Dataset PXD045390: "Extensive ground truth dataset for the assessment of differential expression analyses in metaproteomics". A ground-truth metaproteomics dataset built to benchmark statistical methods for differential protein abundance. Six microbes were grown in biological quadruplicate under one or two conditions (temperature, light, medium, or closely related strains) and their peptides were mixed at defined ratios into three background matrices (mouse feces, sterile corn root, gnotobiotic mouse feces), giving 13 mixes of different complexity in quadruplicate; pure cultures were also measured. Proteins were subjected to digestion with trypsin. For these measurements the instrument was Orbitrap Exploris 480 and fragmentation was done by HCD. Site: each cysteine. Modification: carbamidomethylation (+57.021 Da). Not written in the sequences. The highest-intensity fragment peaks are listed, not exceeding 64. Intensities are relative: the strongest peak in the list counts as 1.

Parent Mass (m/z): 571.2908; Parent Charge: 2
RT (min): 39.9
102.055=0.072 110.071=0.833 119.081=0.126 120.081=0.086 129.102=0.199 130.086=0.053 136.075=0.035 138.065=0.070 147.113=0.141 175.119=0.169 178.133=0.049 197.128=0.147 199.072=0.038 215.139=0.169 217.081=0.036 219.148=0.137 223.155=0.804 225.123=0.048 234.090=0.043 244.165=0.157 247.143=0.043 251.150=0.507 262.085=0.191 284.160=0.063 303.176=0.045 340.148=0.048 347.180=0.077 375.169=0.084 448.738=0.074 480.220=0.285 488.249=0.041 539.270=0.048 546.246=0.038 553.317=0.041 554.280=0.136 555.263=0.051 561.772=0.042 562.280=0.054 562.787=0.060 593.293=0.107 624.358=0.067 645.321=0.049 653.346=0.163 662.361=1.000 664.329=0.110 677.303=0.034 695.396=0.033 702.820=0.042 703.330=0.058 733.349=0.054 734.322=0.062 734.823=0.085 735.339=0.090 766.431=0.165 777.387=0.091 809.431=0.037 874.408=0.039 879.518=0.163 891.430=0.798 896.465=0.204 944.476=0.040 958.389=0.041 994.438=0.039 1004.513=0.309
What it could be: {"HINDPYVQR": "tentative, 50%", "HLNDPYVQR": "tentative, 50%"}
Leucine and isoleucine cannot be told apart here.
Neutral mass: 1140.567 Da
Fragment ions (best match):
102.055=0.072 [unknown] 110.071=0.833 [imm(H)] 119.081=0.126 [unknown] 120.081=0.086 [unknown] 129.102=0.199 [unknown] 130.086=0.053 [unknown] 136.075=0.035 [imm(Y)] 138.065=0.070 [unknown] 147.113=0.141 [unknown] 175.119=0.169 [y1] 178.133=0.049 [unknown] 197.128=0.147 [unknown] 199.072=0.038 [unknown] 215.139=0.169 [unknown] 217.081=0.036 [unknown] 219.148=0.137 [unknown] 223.155=0.804 [a2] 225.123=0.048 [unknown] 234.090=0.043 [unknown] 244.165=0.157 [unknown] 247.143=0.043 [unknown] 251.150=0.507 [b2] 262.085=0.191 [unknown] 284.160=0.063 [unknown] 303.176=0.045 [y2] 340.148=0.048 [unknown] 347.180=0.077 [b3-H2O] 375.169=0.084 [unknown] 448.738=0.074 [unknown] 480.220=0.285 [b4] 488.249=0.041 [unknown] 539.270=0.048 [unknown] 546.246=0.038 [unknown] 553.317=0.041 [unknown] 554.280=0.136 [unknown] 555.263=0.051 [unknown] 561.772=0.042 [unknown] 562.280=0.054 [p-H2O(2+)] 562.787=0.060 [p-H2O(2+) isotope] 593.293=0.107 [unknown] 624.358=0.067 [unknown] 645.321=0.049 [unknown] 653.346=0.163 [unknown] 662.361=1.000 [y5] 664.329=0.110 [unknown] 677.303=0.034 [unknown] 695.396=0.033 [unknown] 702.820=0.042 [unknown] 703.330=0.058 [unknown] 733.349=0.054 [unknown] 734.322=0.062 [unknown] 734.823=0.085 [unknown] 735.339=0.090 [unknown] 766.431=0.165 [unknown] 777.387=0.091 [y6] 809.431=0.037 [unknown] 874.408=0.039 [y7-NH3] 879.518=0.163 [unknown] 891.430=0.798 [y7] 896.465=0.204 [unknown] 944.476=0.040 [unknown] 958.389=0.041 [unknown] 994.438=0.039 [unknown] 1004.513=0.309 [y8]
Looks chimeric with: TCLLVNHQR (2+, m/z 570.80): b2 262.09, b3 375.17, b4 488.25, y4 554.28, y5 653.35, y6 766.43, y7 879.52